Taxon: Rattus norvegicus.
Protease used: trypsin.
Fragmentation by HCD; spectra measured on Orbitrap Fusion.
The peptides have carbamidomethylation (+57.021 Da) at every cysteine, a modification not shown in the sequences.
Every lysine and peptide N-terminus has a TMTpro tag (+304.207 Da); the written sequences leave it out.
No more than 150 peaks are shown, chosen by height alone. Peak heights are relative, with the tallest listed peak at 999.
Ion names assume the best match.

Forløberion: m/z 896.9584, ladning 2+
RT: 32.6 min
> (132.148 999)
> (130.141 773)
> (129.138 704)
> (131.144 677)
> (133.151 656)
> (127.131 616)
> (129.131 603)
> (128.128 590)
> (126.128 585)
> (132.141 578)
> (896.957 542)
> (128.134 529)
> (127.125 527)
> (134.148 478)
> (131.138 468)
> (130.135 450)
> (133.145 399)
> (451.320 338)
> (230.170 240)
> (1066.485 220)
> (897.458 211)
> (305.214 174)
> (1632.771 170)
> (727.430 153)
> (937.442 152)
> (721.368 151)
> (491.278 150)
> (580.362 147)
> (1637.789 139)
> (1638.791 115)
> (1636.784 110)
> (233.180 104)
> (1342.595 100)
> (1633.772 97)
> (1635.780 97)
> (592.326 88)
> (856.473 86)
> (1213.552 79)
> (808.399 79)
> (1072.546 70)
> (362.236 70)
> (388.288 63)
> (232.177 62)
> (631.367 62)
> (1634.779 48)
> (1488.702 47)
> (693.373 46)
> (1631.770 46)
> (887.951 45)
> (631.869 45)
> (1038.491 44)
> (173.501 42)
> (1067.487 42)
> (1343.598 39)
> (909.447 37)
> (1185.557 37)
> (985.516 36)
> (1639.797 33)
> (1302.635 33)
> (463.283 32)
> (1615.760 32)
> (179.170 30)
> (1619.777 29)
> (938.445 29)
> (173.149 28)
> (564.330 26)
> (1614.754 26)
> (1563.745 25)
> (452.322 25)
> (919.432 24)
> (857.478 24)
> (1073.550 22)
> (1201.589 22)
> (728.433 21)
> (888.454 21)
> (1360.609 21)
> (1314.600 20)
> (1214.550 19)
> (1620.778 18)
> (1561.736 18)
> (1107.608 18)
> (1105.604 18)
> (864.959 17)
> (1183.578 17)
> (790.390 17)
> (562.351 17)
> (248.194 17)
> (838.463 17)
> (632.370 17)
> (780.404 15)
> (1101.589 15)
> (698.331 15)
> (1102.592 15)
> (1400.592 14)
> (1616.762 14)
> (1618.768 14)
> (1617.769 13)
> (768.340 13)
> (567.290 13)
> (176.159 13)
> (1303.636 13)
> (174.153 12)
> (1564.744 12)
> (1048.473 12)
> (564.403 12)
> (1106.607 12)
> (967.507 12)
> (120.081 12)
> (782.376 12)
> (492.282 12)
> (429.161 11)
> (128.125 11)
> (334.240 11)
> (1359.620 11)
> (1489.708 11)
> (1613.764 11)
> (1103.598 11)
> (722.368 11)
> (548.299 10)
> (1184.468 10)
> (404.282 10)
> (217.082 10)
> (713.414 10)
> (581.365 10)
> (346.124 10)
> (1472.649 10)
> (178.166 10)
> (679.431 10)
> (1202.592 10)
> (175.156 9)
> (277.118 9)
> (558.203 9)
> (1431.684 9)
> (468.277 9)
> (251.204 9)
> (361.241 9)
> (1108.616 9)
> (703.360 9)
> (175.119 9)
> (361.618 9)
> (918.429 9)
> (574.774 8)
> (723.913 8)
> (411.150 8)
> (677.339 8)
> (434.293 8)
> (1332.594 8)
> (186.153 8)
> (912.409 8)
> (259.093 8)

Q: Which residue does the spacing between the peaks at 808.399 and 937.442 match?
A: It works out to 129.043, which fits glutamate (E) (residue mass 129.043).

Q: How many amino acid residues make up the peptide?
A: Residues: 10.

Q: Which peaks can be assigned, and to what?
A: 451.320 is y1, 580.362 is y2, 727.430 is y3, 856.473 is y4, 985.516 is y5, 1072.546 is y6, 1201.589 is y7, 1302.635 is y8, 1431.684 is y9, 362.236 is b1, 491.278 is b2, 592.326 is b3, 721.368 is b4, 808.399 is b5, 937.442 is b6, 1066.485 is b7, 1213.552 is b8, 1342.595 is b9, 434.293 is y1-17, 562.351 is y2-18, 838.463 is y4-18, 967.507 is y5-18, 1183.578 is y7-18, 703.360 is b4-18, 790.390 is b5-18, 919.432 is b6-18, 1048.473 is b7-18, 334.240 is a1, 463.283 is a2, 564.330 is a3, 693.373 is a4, 780.404 is a5, 909.447 is a6, 1038.491 is a7, 1185.557 is a8, 1314.600 is a9, 887.951 is precursor-18(2+), 896.957 is precursor(2+), 217.082 is int ES, 259.093 is int EE, 277.118 is int EF, 346.124 is int ESE, 120.081 is imm. F, 305.214 is cleaved tag, 126.128 is tag reporter, 127.125 is tag reporter, 127.131 is tag reporter, 128.125 is tag reporter, 128.128 is tag reporter, 128.134 is tag reporter, 129.131 is tag reporter, 129.138 is tag reporter, 130.135 is tag reporter, 130.141 is tag reporter, 131.138 is tag reporter, 131.144 is tag reporter, 132.141 is tag reporter, 132.148 is tag reporter, 133.145 is tag reporter, 133.151 is tag reporter, 134.148 is tag reporter, 452.322 is y1 iso1, 492.282 is b2 iso1, 581.365 is y2 iso1, 722.368 is b4 iso1, 728.433 is y3 iso1, 857.478 is y4 iso1, 888.454 is precursor-18(2+) iso1, 897.458 is precursor(2+) iso1, 938.445 is b6 iso1, 1067.487 is b7 iso1, 1073.550 is y6 iso1, 1202.592 is y7 iso1, 1214.550 is b8 iso1, 1303.636 is y8 iso1, 1343.598 is b9 iso1

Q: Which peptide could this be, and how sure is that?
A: GETESEEFEK
Confidence: 99%

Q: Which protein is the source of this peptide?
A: Non-muscle caldesmon (Cald1, Q62736), residues 283 to 292.

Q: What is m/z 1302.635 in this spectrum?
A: The m/z 1302.635 peak is y8, meaning the last 8 residues (TESEEFEK), charge 1+.

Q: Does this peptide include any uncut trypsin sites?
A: There are none.